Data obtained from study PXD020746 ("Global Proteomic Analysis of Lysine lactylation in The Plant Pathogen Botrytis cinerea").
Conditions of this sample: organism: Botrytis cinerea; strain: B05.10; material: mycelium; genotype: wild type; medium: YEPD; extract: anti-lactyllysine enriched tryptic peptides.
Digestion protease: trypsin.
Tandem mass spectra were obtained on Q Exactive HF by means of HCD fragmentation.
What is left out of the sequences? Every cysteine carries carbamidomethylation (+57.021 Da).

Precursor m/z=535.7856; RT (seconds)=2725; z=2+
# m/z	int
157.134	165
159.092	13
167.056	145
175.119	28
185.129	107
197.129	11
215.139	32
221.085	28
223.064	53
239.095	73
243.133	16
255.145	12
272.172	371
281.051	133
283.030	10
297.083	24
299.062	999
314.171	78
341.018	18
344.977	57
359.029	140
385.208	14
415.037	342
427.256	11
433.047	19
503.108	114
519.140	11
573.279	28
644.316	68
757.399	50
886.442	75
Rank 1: AIEIAWDPR
Estimated probability: 99%
Elemental formula: C49H75N13O14 | Monoisotopic mass: 1069.5556 Da | Matched intensity: 31% | Bond coverage: 6 of 8 | Precursor neutral mass: 1069.557 Da | Order not fixed by the main ion series: A1-I2, W6-D7
Peak labels: a2 157.134; W immonium 159.092; y1 175.119; b2 185.129; y2-17 255.145; y2 272.172; b3 314.171; b4 427.256; y4 573.279; y5 644.316; y6 757.399; y7 886.442